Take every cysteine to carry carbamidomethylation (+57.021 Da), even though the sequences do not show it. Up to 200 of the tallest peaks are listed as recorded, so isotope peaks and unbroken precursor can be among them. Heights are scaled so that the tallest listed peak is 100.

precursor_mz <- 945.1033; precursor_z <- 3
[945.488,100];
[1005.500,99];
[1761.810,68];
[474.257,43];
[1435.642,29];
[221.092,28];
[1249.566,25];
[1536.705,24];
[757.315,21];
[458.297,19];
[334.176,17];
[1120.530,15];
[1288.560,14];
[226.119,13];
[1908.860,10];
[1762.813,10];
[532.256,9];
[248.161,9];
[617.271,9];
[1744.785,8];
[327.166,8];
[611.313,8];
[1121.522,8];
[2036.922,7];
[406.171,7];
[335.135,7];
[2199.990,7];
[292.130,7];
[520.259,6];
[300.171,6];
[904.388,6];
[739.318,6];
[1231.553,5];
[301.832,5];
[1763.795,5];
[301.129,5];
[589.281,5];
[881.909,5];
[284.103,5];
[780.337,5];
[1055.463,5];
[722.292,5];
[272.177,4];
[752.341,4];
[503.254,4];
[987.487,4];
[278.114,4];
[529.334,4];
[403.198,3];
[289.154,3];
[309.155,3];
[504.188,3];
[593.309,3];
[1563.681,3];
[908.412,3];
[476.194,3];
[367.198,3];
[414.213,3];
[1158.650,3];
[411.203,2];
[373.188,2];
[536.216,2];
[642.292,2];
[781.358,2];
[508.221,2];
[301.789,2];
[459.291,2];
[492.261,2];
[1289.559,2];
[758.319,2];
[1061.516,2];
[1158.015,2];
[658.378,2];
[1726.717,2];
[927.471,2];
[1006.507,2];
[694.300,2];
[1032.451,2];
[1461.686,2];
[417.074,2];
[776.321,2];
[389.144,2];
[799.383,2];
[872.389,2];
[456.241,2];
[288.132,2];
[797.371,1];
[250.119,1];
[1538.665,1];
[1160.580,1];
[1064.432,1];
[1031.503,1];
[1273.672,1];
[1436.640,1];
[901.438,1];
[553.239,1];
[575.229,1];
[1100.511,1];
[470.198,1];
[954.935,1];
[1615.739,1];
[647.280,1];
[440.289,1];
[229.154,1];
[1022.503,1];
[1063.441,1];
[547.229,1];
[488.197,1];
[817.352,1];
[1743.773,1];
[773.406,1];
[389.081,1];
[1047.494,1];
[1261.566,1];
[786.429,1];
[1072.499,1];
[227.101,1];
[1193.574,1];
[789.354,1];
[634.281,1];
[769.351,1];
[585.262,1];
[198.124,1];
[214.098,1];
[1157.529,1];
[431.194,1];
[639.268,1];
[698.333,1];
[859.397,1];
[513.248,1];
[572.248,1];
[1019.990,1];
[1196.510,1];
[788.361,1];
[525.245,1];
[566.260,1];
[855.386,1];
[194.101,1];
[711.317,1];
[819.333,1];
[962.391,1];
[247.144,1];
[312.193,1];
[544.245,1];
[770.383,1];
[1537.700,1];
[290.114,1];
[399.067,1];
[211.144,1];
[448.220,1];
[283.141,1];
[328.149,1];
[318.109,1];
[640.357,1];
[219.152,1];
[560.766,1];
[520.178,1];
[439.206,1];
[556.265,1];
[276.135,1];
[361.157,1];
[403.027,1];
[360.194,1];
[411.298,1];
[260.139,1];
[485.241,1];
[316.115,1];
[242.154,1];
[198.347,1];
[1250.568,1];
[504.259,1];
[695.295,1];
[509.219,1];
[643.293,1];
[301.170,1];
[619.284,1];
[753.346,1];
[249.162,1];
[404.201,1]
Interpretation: GYLWNYGAFPQTWEDPN[-17.0265]SIHPETK, 0.65
Measured neutral mass: 2832.288 Da
Fragment matches:
  198.124 internal PQ-CO
  221.092 b2
  226.119 internal PQ
  227.101 internal PE
  248.161 y2
  249.162 y2 13C
  250.119 internal NY-CO
  260.139 internal TW-CO
  272.177 internal LW-CO
  276.135 internal GAF
  278.114 internal NY
  288.132 internal TW
  292.130 internal YGA
  300.171 internal LW
  301.129 internal WN
  309.155 internal PQT-H2O
  327.166 internal PQT
  328.149 internal PET
  334.176 b3
  335.135 internal NYG
  373.188 internal FPQ
  406.171 internal NYGA
  414.213 internal LWN
  456.241 y4-H2O
  474.257 y4
  492.261 a4
  503.254 y9++
  513.248 internal PQTW
  520.259 b4
  560.766 y10++
  593.309 y5-H2O
  611.313 y5
  617.271 b5-NH3
  642.292 internal PQTWE
  643.293 internal PQTWE 13C
  757.315 internal PQTWED
  758.319 internal PQTWED 13C
  780.337 b6-NH3
  797.371 b6
  872.389 y15-H2O++
  908.412 b8-NH3
  954.935 y16++
  987.487 y9-H2O
  1005.500 y9
  1006.507 y9 13C
  1055.463 b9-NH3
  1072.499 b9
  1100.511 y19++
  1120.530 y10
  1157.529 y20++
  1231.553 y11-H2O
  1249.566 y11
  1250.568 y11 13C
  1435.642 y12
  1436.640 y12 13C
  1536.705 y13
  1537.700 y13 13C
  1743.773 y15-H2O
  1744.785 y15-NH3
  1761.810 y15
  1762.813 y15 13C
  1908.860 y16
  2036.922 y18
  2199.990 y19

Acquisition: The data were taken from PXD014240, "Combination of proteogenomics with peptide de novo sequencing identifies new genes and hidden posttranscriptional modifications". The sample was taken from Sordaria macrospora. Sample details: strain: R19027 (wild type); genotype: wild type; genome: PRJNA391581; material: mycelium; time: 7 days; medium: BMM liquid medium; method: trypsin digestion, pH 8. Protein cleavage by trypsin.